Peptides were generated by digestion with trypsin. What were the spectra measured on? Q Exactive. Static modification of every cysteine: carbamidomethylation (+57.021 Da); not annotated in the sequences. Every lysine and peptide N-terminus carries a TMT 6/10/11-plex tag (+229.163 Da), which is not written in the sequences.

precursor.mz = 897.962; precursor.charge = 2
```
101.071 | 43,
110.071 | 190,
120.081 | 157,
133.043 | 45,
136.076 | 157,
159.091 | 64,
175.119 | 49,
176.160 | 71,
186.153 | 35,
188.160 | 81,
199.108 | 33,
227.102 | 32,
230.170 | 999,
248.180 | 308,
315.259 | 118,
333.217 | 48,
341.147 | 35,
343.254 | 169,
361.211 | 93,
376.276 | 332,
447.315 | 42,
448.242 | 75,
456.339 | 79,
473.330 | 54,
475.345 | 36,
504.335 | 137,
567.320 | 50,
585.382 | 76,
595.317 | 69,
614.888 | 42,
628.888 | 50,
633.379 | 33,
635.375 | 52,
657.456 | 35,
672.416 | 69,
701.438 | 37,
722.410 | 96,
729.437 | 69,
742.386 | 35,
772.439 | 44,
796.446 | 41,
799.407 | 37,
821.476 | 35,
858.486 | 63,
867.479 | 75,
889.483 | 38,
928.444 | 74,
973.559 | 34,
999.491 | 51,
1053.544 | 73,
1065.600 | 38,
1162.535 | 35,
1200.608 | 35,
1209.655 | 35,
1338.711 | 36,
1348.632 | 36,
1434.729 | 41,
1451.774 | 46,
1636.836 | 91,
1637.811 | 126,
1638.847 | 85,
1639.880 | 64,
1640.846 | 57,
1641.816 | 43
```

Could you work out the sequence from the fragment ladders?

The precursor ion (m/z 897.962, charge 2+) has a neutral mass of 1793.909 Da.

From the C-terminus, the y series, with water plus one proton (19.018) as its origin:
y1 376.276: +357.258 = K(+229.16)
y2 447.315: +71.039 = A
y3 504.335: +57.020 = G
y4 633.379: +129.044 = E
y5 796.446: +163.067 = Y
y6 867.479: +71.033 = A
y? 1053.544: +186.065 = a gap that could be W, or A + D, or E + G
y? 1200.608: +147.064 = F
Last y ion to MH+: 594.31 = a gap, not read here

We read the b series from the N-terminus, starting from a proton (1.007):
b1 361.211: +360.204 = M with the terminal +229.16
b2 448.242: +87.031 = S
b3 595.317: +147.075 = F
b4 742.386: +147.069 = F
b5 799.407: +57.021 = G
b6 928.444: +129.037 = E
b7 999.491: +71.047 = A
b8 1162.535: +163.044 = Y

With a calculated mass of 1793.906 Da, MSFFGEAYEGAK is the matched peptide.

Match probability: 0.99
Fragment annotation: 120.08 (F immonium), 136.08 (Y immonium), 230.17 (intact tag), 333.22 (a1), 361.21 (b1), 376.28 (y1), 447.32 (y2), 448.24 (b2), 504.34 (y3), 567.32 (a3), 595.32 (b3), 633.38 (y4), 742.39 (b4), 796.45 (y5), 799.41 (b5), 867.48 (y6), 928.44 (b6), 999.49 (b7), 1053.54 (y8), 1162.54 (b8), 1200.61 (y9), 1348.63 (b10), 1434.73 (y11)